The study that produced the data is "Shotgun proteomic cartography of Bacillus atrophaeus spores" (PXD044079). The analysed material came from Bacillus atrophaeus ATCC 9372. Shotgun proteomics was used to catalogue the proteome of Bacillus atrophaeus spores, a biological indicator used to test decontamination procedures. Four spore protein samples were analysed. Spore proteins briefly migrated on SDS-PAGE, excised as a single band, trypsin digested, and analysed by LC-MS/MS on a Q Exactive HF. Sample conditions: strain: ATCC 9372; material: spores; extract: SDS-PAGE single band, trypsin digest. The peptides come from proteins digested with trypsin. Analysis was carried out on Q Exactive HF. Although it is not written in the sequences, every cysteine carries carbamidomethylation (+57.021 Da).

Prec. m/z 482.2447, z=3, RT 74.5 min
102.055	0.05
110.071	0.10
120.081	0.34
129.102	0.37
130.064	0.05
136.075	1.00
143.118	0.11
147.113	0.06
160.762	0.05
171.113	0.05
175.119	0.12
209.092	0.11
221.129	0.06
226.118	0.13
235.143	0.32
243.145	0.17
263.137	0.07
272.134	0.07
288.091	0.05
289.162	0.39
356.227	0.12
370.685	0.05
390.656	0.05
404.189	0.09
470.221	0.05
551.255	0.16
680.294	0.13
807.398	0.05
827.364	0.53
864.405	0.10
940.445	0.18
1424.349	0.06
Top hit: YVNKIFEFDNR
P(correct): 99%
Modifications: none
Bond coverage: 8 of 10
Residues whose order the peaks leave open: Y1-V2, N3-K4
Ions assigned:
175.119 → y1
289.162 → y2
404.189 → y3
551.255 → y4
680.294 → y5
827.364 → y6
940.445 → y7
263.137 → b2
272.134 → y2-NH3
235.143 → a2
243.145 → int(NK)
356.227 → int(NKI)
102.055 → imm. E
120.081 → imm. F
136.075 → imm. Y